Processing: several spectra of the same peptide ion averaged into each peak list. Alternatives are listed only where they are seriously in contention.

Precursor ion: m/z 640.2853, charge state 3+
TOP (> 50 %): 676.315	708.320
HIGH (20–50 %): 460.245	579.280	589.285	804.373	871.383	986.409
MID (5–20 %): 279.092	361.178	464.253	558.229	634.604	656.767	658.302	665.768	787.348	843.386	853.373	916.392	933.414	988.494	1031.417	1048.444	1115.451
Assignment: HNVIDEYDEQSEVADR 0.99
Modified residues: none
Formula: C79H119N23O33
Order taken from the database: H1-I4, A14-R16
Fragment ions:
  361.178 y3
  460.245 y4
  589.285 y5
  676.315 y6
  804.373 y7
  933.414 y8
  1048.444 y9
  464.253 b4
  579.280 b5
  708.320 b6
  871.383 b7
  986.409 b8
  1115.451 b9
  558.229 b9++
  665.768 b11++
  658.302 y6-H2O
  787.348 y7-NH3
  916.392 y8-NH3
  1031.417 y9-NH3
  853.373 b7-H2O
  656.767 b11-H2O++
  843.386 a7
  634.604 precursor-NH3+++
  279.092 int(YD)

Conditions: Sample species: Zea mays. Fragmented by CID.